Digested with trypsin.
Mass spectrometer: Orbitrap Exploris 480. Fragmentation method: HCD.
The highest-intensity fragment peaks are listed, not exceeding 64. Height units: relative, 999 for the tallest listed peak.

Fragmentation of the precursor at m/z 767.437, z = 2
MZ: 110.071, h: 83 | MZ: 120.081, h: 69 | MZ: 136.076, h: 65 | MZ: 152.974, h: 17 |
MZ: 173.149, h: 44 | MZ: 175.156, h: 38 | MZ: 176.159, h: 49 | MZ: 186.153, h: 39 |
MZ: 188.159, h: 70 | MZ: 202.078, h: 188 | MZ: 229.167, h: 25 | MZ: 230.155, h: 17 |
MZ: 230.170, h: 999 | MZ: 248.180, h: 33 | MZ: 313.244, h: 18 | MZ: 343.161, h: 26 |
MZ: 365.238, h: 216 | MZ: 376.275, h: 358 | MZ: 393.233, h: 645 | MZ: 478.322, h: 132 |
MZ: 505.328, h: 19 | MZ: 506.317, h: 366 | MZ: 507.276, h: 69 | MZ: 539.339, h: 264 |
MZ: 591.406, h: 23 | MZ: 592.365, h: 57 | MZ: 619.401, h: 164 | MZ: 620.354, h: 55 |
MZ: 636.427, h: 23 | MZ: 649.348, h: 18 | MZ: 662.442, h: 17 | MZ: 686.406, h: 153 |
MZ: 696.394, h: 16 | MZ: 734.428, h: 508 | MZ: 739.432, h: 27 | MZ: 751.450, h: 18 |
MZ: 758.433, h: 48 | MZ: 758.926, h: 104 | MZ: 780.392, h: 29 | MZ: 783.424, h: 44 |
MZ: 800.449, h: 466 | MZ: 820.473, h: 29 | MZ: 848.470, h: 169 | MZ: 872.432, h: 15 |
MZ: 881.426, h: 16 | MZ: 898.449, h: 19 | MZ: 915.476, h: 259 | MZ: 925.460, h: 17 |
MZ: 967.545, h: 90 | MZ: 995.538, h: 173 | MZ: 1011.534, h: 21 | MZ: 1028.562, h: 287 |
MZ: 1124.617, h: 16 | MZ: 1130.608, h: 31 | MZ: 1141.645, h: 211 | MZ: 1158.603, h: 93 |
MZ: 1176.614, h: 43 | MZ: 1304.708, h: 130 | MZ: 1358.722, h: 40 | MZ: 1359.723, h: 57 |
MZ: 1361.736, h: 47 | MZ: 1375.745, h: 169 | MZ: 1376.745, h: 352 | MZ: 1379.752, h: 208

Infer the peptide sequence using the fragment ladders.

The precursor ion at m/z 767.437 carries charge 2+, so its neutral mass is 1532.859 Da.

Reading from the C-terminal end, the y series starts at water plus a proton (19.018):
y1 376.275: +357.257 = K(+229.16)
y2 539.339: +163.064 = Y
y3 686.406: +147.067 = F
y4 800.449: +114.043 = N
y5 915.476: +115.027 = D
y6 1028.562: +113.086 = L/I
y7 1141.645: +113.083 = L/I
Whole peptide (MH+) minus the last y ion: 392.22 = Y with the terminal +229.16

Starting from a proton (1.007), the b series reads from the N-terminus:
b1 393.233: +392.226 = Y with the terminal +229.16
b2 506.317: +113.084 = L/I
b3 619.401: +113.084 = L/I
b4 734.428: +115.027 = D
b5 848.470: +114.042 = N
b6 995.538: +147.068 = F
b7 1158.603: +163.065 = Y
Last b ion to whole peptide (MH+, less water): 357.25 = K(+229.16)

[TMT6plex]-YILDNFYK[TMT6plex] is the matched peptide, and its calculated mass is 1532.864 Da. The steps do not tell L from I, so the letters chosen there are not shown by the ladders.

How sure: confident, 99%
Peak identities:
| m/z | ion |
|---|---|
| 376.275 | y1 |
| 539.339 | y2 |
| 686.406 | y3 |
| 800.449 | y4 |
| 915.476 | y5 |
| 1028.562 | y6 |
| 1141.645 | y7 |
| 393.233 | b1 |
| 506.317 | b2 |
| 619.401 | b3 |
| 734.428 | b4 |
| 848.470 | b5 |
| 995.538 | b6 |
| 1158.603 | b7 |
| 783.424 | y4-17 |
| 898.449 | y5-17 |
| 1011.534 | y6-17 |
| 1124.617 | y7-17 |
| 365.238 | a1 |
| 478.322 | a2 |
| 591.406 | a3 |
| 820.473 | a5 |
| 967.545 | a6 |
| 1130.608 | a7 |
| 758.433 | parent-18(2+) |
| 758.926 | parent-17(2+) |
| 343.161 | internal LDN |
| 120.081 | F immonium |
| 136.076 | Y immonium |
| 230.170 | intact tag |